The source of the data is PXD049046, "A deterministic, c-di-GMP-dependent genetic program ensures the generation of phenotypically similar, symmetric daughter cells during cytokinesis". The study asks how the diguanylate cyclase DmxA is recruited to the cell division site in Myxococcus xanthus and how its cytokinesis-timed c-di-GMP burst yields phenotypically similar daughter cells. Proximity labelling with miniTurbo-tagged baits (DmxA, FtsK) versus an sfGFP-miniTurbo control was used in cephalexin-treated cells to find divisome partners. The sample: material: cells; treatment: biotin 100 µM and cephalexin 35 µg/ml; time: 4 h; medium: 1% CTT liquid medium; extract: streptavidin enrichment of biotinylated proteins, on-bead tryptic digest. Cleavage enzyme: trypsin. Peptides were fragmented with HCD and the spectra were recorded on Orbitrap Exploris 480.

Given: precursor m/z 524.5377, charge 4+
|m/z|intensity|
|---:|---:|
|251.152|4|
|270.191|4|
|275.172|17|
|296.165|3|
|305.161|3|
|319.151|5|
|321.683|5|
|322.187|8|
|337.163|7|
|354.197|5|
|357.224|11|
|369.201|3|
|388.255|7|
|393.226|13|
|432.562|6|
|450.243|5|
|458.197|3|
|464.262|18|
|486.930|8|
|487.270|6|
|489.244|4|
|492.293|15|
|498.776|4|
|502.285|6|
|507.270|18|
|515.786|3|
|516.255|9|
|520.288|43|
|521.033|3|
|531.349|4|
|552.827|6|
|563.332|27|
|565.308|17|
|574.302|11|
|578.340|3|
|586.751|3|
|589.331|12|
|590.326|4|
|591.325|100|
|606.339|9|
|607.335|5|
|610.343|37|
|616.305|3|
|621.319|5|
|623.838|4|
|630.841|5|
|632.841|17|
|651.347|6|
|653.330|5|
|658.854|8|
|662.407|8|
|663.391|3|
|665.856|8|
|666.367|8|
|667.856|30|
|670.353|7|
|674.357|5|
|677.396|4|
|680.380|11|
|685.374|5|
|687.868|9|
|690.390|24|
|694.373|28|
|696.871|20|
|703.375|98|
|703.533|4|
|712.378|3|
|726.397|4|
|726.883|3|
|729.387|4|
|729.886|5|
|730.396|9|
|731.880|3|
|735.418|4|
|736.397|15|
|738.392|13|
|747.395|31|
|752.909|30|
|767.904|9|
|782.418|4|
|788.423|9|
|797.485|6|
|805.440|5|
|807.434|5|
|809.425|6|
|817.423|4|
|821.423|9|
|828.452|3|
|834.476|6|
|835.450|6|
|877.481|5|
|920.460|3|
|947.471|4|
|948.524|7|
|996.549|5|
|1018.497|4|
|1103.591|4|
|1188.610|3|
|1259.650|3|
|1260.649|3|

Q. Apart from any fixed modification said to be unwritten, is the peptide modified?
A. Negative.

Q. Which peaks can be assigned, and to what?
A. 270.191 b2 | 275.172 y3 | 296.165 b5^2 | 357.224 b3 | 388.255 y4 | 458.197 ADDR internal | 492.293 a4 | 520.288 b4 | 552.827 y10^2 | 563.332 a5 | 574.302 b10^2 | 589.331 y6 | 591.325 b5 | 610.343 y11^2 | 630.841 b11^2 | 658.854 y12-H2O^2 | 667.856 y12^2 | 680.380 b12^2 | 690.390 b6 | 694.373 y13-H2O^2 | 703.375 y13^2 | 736.397 y7 | 752.909 y14^2 | 788.423 y15^2

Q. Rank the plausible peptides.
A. RLSYAVADDRLVFSNIGAK [very strong]
Probably co-isolated: HAQLGVTQVRPEAFTAAFR/4 at m/z 525.53, with 322.187 y2 | 337.163 b3 | 393.226 y3 | 450.243 b4 | 464.262 y4 | 507.270 b5 | 565.308 y5 | 606.339 b6 | 712.378 y6